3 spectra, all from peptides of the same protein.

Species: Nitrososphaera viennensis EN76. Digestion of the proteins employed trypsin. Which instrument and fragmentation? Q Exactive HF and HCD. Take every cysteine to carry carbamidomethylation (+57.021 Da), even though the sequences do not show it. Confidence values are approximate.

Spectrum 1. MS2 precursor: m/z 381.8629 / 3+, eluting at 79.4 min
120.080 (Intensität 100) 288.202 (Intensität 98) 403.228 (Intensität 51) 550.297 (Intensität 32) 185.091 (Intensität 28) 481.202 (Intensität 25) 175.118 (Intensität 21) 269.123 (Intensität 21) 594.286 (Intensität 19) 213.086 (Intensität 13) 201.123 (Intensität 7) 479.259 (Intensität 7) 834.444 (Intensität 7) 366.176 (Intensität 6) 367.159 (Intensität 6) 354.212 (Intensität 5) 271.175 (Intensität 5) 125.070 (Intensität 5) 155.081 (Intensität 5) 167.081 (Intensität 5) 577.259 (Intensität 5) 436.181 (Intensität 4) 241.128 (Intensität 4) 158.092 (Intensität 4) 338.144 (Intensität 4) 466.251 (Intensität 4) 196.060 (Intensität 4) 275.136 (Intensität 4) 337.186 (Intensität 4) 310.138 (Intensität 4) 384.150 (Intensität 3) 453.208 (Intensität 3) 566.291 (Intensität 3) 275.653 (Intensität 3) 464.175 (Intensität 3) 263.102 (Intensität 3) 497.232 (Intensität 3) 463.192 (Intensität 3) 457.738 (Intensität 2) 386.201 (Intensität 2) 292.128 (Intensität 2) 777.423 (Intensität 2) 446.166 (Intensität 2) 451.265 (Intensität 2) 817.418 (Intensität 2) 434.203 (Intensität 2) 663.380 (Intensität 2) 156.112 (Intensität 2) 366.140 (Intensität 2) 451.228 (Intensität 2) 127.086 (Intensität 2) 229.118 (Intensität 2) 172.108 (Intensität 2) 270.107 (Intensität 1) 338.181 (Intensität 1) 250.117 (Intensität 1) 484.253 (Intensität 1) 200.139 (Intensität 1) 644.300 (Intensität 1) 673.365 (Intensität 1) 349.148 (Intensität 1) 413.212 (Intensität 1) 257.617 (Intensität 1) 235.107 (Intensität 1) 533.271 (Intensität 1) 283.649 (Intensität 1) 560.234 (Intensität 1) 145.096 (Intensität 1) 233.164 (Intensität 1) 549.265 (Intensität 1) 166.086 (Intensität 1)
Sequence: DPPGNIFDIR
ID confidence: 99%
Next best: none close
Interpreted peaks:
120.080  immonium F
127.086  int PG-CO
155.081  int PG
158.092  y1-NH3
175.118  y1
185.091  a2
201.123  int DI-CO
213.086  b2
229.118  int DI
235.107  int FD-CO
263.102  int FD
269.123  int PGN
271.175  y2-NH3
275.653  y4^2+
288.202  y2
292.128  b3-H2O
310.138  b3
349.148  b4-H2O
366.176  int PPGN
367.159  b4
386.201  y3-NH3
403.228  y3
453.208  a5
457.738  y8-NH3^2+
463.192  b5-H2O
464.175  b5-NH3
466.251  y8^2+
479.259  int PPGNI
481.202  b5
533.271  y4-NH3
550.297  y4
566.291  a6
577.259  b6-NH3
594.286  b6
644.300  int PGNIFD
663.380  y5
777.423  y6
817.418  y7-NH3
834.444  y7

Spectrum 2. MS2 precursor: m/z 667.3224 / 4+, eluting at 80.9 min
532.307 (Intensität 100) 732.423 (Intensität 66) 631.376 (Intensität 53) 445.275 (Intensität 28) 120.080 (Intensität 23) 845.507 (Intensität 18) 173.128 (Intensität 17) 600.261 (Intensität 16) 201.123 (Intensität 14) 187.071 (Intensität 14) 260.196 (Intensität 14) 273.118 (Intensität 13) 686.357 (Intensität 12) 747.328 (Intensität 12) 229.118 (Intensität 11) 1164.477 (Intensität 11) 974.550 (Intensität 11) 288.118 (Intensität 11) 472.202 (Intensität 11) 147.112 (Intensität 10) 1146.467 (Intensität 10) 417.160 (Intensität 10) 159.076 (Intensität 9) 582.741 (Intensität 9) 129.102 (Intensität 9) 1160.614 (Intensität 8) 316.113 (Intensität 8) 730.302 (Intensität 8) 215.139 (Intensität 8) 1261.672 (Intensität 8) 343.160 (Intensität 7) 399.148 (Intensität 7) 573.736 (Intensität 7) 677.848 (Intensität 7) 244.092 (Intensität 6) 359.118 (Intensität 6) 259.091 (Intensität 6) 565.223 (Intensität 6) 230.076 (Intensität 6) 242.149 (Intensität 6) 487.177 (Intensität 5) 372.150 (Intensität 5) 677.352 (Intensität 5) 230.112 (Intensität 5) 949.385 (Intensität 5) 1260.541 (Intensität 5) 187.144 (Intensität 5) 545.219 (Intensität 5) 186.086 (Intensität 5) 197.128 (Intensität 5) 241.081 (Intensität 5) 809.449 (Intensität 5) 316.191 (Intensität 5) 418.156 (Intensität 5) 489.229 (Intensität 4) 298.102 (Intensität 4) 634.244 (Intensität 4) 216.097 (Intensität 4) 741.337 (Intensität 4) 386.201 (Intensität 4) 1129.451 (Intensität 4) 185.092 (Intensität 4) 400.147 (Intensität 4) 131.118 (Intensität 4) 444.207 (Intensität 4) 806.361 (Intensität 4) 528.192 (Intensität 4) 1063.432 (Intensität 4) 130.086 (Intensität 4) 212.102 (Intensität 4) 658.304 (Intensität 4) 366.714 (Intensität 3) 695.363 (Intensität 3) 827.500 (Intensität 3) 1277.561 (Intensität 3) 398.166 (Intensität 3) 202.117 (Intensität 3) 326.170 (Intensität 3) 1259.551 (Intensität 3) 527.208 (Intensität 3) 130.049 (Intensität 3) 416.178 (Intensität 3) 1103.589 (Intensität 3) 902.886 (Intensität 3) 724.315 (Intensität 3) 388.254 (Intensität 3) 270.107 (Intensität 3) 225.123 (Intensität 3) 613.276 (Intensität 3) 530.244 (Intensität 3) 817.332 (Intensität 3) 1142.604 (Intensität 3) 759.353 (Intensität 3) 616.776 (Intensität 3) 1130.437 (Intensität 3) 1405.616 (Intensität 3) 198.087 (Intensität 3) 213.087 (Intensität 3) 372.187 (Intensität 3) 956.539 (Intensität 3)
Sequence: IDNEQFSDNTLQTGEELTVSGQLK
ID confidence: 99%
Next best: none close
Interpreted peaks:
120.080  immonium F
129.102  y1-H2O
130.086  y1-NH3
147.112  y1
159.076  int TG
186.086  int GQ
187.071  int GE
187.144  int TL-CO
197.128  int TL-H2O
198.087  int NT-H2O
201.123  a2
202.117  int QT-CO
212.102  int QT-H2O
215.139  int TL
216.097  int NT
229.118  b2
230.076  int DN
230.112  int QT
241.081  int EE-H2O
242.149  int LQ
244.092  int NE
259.091  int EE
260.196  y2
270.107  int TGE-H2O
273.118  int SGQ
288.118  int TGE
298.102  int GEE-H2O
316.113  int GEE
316.191  y6^2+
343.160  b3
359.118  int DNE
366.714  y7^2+
372.150  int NEQ
372.187  int VSGQ
386.201  int SGQL
388.254  y3
416.178  int QTGE
417.160  int TGEE
418.156  int SDNT
444.207  a4
445.275  y4
472.202  b4
487.177  int DNEQ
532.307  y5
600.261  b5
631.376  y6
686.357  y13-H2O^2+
695.363  y13^2+
730.302  b6-NH3
732.423  y7
747.328  b6
817.332  b7-NH3
827.500  y8-H2O
845.507  y8
949.385  b8
956.539  y9-H2O
974.550  y9
1063.432  b9
1103.589  y10
1142.604  y11-H2O
1146.467  b10-H2O
1160.614  y11
1164.477  b10
1259.551  b11-H2O
1260.541  b11-NH3
1277.561  b11
1405.616  b12

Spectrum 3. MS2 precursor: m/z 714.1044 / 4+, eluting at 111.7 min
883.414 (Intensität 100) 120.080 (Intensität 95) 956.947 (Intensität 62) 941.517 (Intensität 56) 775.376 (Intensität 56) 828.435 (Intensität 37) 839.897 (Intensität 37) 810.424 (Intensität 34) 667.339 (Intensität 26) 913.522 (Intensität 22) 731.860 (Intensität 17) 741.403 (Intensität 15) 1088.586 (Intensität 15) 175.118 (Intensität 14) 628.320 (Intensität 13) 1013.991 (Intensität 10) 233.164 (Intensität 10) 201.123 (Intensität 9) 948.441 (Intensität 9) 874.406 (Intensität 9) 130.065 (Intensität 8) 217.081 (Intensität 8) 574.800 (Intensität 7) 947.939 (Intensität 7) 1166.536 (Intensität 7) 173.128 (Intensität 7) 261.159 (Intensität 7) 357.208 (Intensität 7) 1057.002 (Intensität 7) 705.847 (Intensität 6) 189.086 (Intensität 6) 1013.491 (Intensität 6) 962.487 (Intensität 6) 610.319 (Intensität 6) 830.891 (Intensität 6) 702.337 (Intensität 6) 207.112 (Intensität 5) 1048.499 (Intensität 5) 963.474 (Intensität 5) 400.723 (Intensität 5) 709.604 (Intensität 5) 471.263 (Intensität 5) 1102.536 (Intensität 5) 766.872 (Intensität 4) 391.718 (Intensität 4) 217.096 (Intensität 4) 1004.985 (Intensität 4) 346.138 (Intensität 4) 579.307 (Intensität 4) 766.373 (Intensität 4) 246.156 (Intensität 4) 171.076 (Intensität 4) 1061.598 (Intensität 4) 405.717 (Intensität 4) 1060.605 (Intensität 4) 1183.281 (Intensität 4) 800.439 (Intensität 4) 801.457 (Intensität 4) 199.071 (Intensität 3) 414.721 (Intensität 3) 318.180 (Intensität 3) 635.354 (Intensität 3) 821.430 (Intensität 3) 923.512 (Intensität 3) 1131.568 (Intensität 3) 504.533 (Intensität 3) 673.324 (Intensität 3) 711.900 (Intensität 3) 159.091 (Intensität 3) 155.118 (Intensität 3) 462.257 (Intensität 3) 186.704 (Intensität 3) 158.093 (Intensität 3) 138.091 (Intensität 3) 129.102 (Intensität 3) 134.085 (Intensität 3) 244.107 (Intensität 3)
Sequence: DLRGWLSLFSESENAGNRWEFLAR
ID confidence: 99%
Next best: none close
Interpreted peaks:
120.080  immonium F
158.093  y1-NH3
159.091  immonium W
175.118  y1
189.086  int SE-CO
199.071  int SE-H2O
201.123  a2
217.081  int SE
233.164  int LF-CO
244.107  int GW
246.156  y2
261.159  int LF
318.180  y5^2+
405.717  b7-H2O^2+
414.721  b7^2+
462.257  b8-H2O^2+
471.263  b8^2+
574.800  y9^2+
579.307  b10-H2O^2+
610.319  y10^2+
628.320  b5
635.354  y5
667.339  y11^2+
709.604  prec-H2O^4+
731.860  y12^2+
741.403  b6
766.373  y13-H2O^2+
766.872  y13-H2O^2+ M+1
775.376  y13^2+
800.439  a7
810.424  b7-H2O
821.430  y6
828.435  b7
830.891  y14-H2O^2+
839.897  y14^2+
874.406  y15-H2O^2+
883.414  y15^2+
913.522  a8
923.512  b8-H2O
941.517  b8
947.939  y16-H2O^2+
948.441  y16-NH3^2+
956.947  y16^2+
1004.985  y17-NH3^2+
1013.491  y17^2+
1013.991  y17^2+ M+1
1048.499  y18-NH3^2+
1057.002  y18^2+
1088.586  b9
1131.568  y9-NH3

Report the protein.
Ammonia monooxygenase subunit B (amoB, A0A060HVN7).

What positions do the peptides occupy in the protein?
IDNEQFSDNTLQTGEELTVSGQLK (44-67), DLRGWLSLFSESENAGNRWEFLAR (73-96), DPPGNIFDIR (97-106).

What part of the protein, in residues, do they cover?
Coverage 31% (58/185 residues).